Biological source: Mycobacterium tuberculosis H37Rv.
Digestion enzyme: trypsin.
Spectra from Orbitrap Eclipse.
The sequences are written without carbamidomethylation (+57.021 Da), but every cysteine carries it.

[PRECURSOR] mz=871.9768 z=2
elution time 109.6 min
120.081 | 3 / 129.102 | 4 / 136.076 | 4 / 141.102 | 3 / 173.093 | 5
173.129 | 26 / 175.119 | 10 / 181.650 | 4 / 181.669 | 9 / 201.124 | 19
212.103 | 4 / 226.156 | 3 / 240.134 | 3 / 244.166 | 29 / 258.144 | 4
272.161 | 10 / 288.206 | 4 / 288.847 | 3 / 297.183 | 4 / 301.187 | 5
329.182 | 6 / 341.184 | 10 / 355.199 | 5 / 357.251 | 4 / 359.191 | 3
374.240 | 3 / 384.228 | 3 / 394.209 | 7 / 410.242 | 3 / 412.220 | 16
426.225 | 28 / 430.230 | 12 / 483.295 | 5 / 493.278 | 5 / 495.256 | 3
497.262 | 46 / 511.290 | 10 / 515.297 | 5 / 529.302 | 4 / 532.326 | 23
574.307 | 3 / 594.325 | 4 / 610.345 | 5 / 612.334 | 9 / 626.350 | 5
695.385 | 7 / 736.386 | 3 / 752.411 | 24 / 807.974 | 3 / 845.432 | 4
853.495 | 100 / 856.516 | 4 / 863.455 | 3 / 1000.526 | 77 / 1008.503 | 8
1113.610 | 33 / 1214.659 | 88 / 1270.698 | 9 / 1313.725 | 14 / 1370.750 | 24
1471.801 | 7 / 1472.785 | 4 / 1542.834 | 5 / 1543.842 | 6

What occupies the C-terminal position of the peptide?
Arginine (R)

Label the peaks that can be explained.
y1 = 175.119, y2 = 288.206, y4 = 532.326, y5 = 695.385, y6 = 752.411, y8 = 1000.526, y9 = 1113.610, y10 = 1214.659, y11 = 1313.725, y12 = 1370.750, y13 = 1471.801, y14 = 1542.834, b2 = 201.124, b3 = 272.161, b5 = 430.230, b6 = 529.302, y4-NH3 = 515.297, b4-H2O = 355.199, b5-H2O = 412.220, b6-H2O = 511.290, b7-H2O = 612.334, a2 = 173.129, a3 = 244.166, AT internal = 173.093, TGV-H2O internal = 240.134, TGV internal = 258.144, VATG internal = 329.182, TGVT internal = 359.191, Imm-F = 120.081, Imm-Y = 136.076, y14 M+1 = 1543.842

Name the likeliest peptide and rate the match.
TVATGVTIFTGYPFLR, confident

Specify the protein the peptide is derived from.
Manganese-exporting P-type ATPase (ctpC, P9WPT5), residues 128 to 143.